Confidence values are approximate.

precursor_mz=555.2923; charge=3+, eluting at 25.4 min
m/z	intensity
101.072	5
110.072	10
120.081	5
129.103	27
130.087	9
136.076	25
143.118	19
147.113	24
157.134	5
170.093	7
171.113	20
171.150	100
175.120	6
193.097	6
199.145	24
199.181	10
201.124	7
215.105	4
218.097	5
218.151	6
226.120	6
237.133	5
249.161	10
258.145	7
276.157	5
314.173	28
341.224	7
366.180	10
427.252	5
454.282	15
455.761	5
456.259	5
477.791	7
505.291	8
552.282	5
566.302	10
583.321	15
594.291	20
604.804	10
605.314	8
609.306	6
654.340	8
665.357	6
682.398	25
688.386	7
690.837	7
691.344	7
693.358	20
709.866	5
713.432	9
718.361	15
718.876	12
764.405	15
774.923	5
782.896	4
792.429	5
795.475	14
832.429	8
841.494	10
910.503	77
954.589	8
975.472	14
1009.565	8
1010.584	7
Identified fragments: 147.113 is y1, 276.157 is y2, 688.386 is y6, 975.472 is y9, 552.282 is y10 2+, 609.306 is y11 2+, 690.837 is y12 2+, 782.896 is y14 2+, 171.113 is b2, 129.103 is y1-H2O, 130.087 is y1-NH3, 258.145 is y2-H2O, 143.118 is a2, 832.429 is precursor 2+, 136.076 is imm. Y, 691.344 is y12 2+ isotope
Call: VAIYNKGDN[Deamidated]GEIIEK 95%
Elemental formula: C73H118N18O26
Theoretical neutral mass: 1662.8465 Da
Share of listed intensity explained: 24%
Bonds covered: 9 of 14
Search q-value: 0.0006
Protein: Elongation factor G, mitochondrial (MEF1, P25039)
Location: 249-263
Organism: Saccharomyces cerevisiae
Residues whose order the peaks leave open: G7-N9, G10-I13

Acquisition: The sample is from Saccharomyces cerevisiae. Recorded for this sample: material: mitochondria; genotype: wild type; method: Orbitrap Exploris 480, DDA positive mode. Enzyme used for proteolysis: trypsin. The method of fragmentation was HCD.